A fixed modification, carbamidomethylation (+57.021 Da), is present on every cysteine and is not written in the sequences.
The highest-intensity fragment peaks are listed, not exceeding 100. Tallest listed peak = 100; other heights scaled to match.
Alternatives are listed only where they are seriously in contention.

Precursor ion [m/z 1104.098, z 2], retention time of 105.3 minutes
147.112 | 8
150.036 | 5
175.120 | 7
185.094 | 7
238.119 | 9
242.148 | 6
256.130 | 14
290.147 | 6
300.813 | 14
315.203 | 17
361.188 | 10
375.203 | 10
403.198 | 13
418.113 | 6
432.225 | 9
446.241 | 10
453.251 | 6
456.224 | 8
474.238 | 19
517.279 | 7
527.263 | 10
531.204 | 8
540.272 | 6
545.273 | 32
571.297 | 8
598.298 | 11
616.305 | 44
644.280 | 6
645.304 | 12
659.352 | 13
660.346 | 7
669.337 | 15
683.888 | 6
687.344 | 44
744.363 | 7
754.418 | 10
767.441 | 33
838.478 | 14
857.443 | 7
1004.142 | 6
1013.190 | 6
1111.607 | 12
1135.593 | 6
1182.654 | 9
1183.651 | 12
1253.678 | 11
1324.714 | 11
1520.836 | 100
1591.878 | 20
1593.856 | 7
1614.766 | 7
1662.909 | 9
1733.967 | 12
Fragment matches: y1 +K at 147.112, y3 +PA at 315.203, y9 at 767.441, y10 +A at 838.478, y13 +TTA at 1111.607, y14 +A at 1182.654, y15 +A at 1253.678, y16 +A at 1324.714, y18 +PV at 1520.836, y19 +A at 1591.878, y20 +A at 1662.909, y21 +A at 1733.967, b2 +PS at 185.094, b3 +A at 256.130, b4 +F at 403.198, b5 +A at 474.238, b6 +A at 545.273, b7 +A at 616.305, b8 +A at 687.344, b3-H2O at 238.119, b5-H2O at 456.224, b6-H2O at 527.263, b7-H2O at 598.298, b8-H2O at 669.337, a4 at 375.203, a5 at 446.241, a6 at 517.279, a8 at 659.352, VAA internal at 242.148, AFA internal at 290.147, AFAA internal at 361.188, y14 iso1 at 1183.651
Possible identities: {"PSAFAAAAPVAAATTAAPAAAAAPAK": 0.99}
Elemental formula: C99H159N27O30
Calculated mass: 2206.1746 Da
Bond coverage: 15 of 25
Observed mass: 2206.181 Da
Termini: one end was not made by the enzyme
Order taken from the database: P1-S2, P9-V10, T14-A16, P18-A23, P24-A25

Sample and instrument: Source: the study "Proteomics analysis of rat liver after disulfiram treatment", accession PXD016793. The specimen is from Rattus norvegicus. Conditions of this sample: strain: Sprague-Dawley; material: liver; treatment: disulfiram; dose: 100 mg/kg body weight; medium: standard diet; time: 12 weeks. The proteins underwent trypsin digestion. The fragmentation method was HCD, and the measurements were made on Q Exactive.